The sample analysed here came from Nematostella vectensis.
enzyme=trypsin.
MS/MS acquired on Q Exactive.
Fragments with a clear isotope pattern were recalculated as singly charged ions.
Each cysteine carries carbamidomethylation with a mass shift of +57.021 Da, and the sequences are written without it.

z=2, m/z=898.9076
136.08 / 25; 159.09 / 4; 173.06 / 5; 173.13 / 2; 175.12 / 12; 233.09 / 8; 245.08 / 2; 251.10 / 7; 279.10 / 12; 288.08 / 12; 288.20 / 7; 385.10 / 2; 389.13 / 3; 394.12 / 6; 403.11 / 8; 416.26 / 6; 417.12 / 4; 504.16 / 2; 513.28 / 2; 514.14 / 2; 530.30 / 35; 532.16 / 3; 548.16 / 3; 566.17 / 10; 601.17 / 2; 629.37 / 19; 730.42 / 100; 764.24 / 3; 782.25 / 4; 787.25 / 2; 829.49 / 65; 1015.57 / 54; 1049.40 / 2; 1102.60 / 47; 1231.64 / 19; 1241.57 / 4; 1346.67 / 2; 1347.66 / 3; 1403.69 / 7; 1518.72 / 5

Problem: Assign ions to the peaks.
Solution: y1 175.12 | y2 288.20 | y3 416.26 | y4 530.30 | y5 629.37 | y6 730.42 | y7 829.49 | y8 1015.57 | y9 1102.60 | y10 1231.64 | y11 1346.67 | y12 1403.69 | y13 1518.72 | b2 279.10 | b3 394.12 | b5 566.17 | b7 782.25 | y4-NH3 513.28 | b5-H2O 548.16 | b7-H2O 764.24 | a2 251.10 | int. DG 173.06 | int. DE 245.08 | int. DDG 288.08 | int. GDES 389.13 | int. DDGD 403.11 | int. DGDE 417.12 | Y immonium 136.08 | W immonium 159.09

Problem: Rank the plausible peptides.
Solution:
1) YDDGDESWVTVNQLR (confidence 99%)

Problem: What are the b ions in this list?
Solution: b2, b3, b5 and b7.